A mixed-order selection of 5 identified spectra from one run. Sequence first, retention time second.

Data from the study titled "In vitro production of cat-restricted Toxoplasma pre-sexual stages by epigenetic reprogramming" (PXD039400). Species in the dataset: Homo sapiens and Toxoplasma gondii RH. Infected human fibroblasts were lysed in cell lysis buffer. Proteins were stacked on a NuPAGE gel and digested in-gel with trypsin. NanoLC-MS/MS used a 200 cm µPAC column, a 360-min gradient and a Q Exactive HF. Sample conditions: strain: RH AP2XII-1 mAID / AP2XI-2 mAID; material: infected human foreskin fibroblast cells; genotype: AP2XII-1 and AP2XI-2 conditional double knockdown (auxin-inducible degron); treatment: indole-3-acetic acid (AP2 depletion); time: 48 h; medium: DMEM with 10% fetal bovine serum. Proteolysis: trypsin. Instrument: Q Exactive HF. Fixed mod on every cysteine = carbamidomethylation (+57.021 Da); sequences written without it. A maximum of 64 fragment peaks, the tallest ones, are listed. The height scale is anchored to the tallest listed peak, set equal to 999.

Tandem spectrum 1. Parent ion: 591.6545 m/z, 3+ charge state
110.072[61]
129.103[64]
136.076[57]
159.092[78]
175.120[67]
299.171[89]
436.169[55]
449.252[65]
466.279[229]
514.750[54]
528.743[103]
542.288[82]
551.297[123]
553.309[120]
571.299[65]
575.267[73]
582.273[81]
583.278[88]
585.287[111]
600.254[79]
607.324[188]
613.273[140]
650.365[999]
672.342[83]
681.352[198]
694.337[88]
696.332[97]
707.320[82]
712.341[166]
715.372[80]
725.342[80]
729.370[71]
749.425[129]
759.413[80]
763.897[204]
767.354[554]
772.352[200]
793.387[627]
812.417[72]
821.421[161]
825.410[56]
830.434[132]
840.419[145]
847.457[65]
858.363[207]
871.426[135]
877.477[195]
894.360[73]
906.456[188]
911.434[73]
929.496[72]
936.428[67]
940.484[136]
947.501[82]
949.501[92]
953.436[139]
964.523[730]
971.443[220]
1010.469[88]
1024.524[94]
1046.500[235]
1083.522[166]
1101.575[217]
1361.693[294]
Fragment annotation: 110.07 is Imm-H, 136.08 is Imm-Y, 175.12 is y1, 299.17 is b3, 449.25 is y4-NH3, 466.28 is y4, 542.29 is y10-H2O(2+), 551.30 is y10(2+), 553.31 is y5, 613.27 is int. PYHSQ, 650.37 is y6, 672.34 is y12-H2O(2+), 681.35 is y12(2+), 712.34 is int. PYHSQV, 729.37 is y13-NH3(2+), 749.43 is y7, 821.42 is y15-H2O(2+), 830.43 is y15(2+), 877.48 is y8, 947.50 is y9-NH3, 964.52 is y9, 1024.52 is b9, 1101.58 is y10, 1361.69 is y12
ID: IANLPYHSQVPSPPPR
Posterior probability: 99%
RT: 64.3 min

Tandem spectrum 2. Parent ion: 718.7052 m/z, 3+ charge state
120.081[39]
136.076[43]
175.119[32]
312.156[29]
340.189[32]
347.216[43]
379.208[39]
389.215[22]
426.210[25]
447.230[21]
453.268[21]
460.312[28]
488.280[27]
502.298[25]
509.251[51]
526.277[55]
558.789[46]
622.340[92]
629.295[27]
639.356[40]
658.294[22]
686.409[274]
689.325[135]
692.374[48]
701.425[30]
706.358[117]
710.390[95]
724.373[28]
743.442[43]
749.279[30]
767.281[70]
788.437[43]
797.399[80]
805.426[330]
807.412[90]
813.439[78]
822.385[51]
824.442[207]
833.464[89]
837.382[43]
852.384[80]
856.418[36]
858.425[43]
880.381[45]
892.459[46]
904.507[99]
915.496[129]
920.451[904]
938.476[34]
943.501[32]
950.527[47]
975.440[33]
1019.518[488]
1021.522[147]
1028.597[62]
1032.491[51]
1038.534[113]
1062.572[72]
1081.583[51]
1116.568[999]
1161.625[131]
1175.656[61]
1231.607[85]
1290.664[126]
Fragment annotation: 120.08 is Imm-F, 175.12 is y1, 312.16 is int. VDP, 379.21 is b3, 488.28 is y4, 509.25 is b4-NH3, 526.28 is b4, 558.79 is y9(2+), 622.34 is b5-NH3, 629.30 is int. PVDVW[+31.9898], 639.36 is b5, 689.33 is y5-NH3, 706.36 is y5, 710.39 is b6, 805.43 is y6, 807.41 is b7-NH3, 824.44 is b7, 920.45 is y7, 1019.52 is y8, 1021.52 is b9-NH3, 1038.53 is b9, 1116.57 is y9, 1231.61 is y10
ID: QIHFLANVDPVDVW[+31.9898]LAER
Posterior probability: 90%
RT: 245.1 min

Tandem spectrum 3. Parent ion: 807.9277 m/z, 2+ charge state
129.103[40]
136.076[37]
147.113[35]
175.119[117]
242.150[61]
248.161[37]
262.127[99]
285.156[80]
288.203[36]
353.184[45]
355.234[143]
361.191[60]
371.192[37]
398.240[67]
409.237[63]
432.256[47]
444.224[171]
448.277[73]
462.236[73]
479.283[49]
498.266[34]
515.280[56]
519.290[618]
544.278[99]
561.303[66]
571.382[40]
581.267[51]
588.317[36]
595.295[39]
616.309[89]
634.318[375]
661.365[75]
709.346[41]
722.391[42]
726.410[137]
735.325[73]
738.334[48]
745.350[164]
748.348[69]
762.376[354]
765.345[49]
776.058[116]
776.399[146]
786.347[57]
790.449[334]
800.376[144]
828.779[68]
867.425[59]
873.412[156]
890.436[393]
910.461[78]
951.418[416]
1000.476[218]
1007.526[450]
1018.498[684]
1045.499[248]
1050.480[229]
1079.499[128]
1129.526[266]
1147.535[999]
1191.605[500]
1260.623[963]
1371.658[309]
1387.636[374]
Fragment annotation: 175.12 is y1, 242.15 is int. LQ, 353.18 is int. QLE-H2O, 355.23 is b3, 371.19 is int. QLE, 432.26 is y4, 519.29 is y5, 616.31 is y6-H2O, 634.32 is y6, 745.35 is y7-NH3, 762.38 is y7, 873.41 is y8-NH3, 890.44 is y8, 1000.48 is y9-H2O, 1018.50 is y9, 1129.53 is y10-H2O, 1147.54 is y10, 1260.62 is y11, 1371.66 is y12-NH3
ID: LLQLEQQQN[+0.9840]SGLSR
Posterior probability: 99%
RT: 68.1 min

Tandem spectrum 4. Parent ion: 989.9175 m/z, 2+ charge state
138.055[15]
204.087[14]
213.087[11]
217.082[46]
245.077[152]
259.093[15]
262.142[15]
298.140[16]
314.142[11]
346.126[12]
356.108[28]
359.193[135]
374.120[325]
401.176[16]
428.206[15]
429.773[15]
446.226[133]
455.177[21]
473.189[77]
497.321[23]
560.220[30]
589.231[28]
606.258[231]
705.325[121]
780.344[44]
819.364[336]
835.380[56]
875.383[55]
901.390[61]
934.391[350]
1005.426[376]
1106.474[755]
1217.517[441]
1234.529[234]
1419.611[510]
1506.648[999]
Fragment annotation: 213.09 is int. PD, 217.08 is a2, 245.08 is b2, 259.09 is int. EE, 262.14 is y2, 346.13 is a3, 356.11 is b3-H2O, 359.19 is y3, 374.12 is b3, 401.18 is int. SGQQ, 428.21 is y4-H2O, 446.23 is y4, 455.18 is b4-H2O, 473.19 is b4, 560.22 is b5, 589.23 is y5-NH3, 606.26 is y5, 705.33 is y6, 819.36 is y7, 934.39 is y8, 1005.43 is y9, 1106.47 is y10, 1217.52 is y11-NH3, 1234.53 is y11, 1419.61 is y13, 1506.65 is y14
ID: DEEVSGQQTADNVCSPDK
Posterior probability: 99%
RT: 46.0 min

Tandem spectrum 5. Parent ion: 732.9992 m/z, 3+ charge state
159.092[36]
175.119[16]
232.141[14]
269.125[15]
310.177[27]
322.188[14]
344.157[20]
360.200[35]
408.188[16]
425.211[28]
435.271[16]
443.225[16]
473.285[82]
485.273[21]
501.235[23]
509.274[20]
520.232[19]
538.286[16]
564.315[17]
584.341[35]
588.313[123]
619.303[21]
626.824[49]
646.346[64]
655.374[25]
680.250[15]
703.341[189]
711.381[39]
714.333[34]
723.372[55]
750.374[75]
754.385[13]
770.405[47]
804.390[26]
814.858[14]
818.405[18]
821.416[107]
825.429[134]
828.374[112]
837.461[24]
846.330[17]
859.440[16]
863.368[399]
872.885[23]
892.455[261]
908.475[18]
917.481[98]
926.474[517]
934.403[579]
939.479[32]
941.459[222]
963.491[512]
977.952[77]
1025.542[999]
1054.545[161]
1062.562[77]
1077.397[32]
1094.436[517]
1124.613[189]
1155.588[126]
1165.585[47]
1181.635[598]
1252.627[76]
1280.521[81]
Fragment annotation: 159.09 is Imm-W, 175.12 is y1, 232.14 is y2, 360.20 is y3, 473.29 is y4, 485.27 is b4, 584.34 is b5, 588.31 is y5, 655.37 is b6, 703.34 is y6, 770.41 is b7, 863.37 is y7, 917.48 is b8, 934.40 is y8, 1094.44 is y9, 1280.52 is y10
ID: DKQLVADFWCACDDIQGR
Posterior probability: 99%
RT: 171.8 min